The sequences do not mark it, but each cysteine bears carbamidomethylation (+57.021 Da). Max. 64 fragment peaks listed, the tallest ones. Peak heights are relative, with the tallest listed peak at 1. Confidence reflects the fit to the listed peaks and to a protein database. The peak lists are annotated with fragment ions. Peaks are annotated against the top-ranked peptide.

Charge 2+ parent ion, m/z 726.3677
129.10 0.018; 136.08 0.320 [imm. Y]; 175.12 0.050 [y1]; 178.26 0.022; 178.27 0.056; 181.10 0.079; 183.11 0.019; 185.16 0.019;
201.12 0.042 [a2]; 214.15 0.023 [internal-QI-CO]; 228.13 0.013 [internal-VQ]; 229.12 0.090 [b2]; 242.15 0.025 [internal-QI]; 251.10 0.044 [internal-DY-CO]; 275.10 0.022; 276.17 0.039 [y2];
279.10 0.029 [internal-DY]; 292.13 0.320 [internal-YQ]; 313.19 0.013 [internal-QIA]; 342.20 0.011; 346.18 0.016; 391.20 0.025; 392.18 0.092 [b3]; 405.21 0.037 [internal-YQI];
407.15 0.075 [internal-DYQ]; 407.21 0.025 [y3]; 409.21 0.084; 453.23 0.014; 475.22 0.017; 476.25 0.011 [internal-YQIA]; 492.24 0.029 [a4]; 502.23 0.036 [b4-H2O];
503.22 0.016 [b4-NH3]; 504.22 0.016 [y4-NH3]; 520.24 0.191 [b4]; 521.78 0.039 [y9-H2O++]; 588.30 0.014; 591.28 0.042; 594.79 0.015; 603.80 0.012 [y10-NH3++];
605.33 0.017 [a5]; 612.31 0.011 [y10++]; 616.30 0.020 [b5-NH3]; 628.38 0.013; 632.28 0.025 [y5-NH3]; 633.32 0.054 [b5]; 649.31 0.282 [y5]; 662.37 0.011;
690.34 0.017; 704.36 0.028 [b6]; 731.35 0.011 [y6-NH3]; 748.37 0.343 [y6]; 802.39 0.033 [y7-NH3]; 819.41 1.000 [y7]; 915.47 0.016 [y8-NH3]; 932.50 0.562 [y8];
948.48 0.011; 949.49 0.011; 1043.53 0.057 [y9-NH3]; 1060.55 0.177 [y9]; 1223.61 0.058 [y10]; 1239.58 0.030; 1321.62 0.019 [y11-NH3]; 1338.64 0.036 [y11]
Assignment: LDYQIAVQNMTR [75%]
Neutral mass: 1450.721 Da

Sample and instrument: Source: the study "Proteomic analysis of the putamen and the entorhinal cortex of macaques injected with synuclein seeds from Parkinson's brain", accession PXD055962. Conditions of this sample: organism: Papio (baboon). Proteolytic enzyme: trypsin. Fragmentation: HCD; instrument: Orbitrap Fusion Lumos.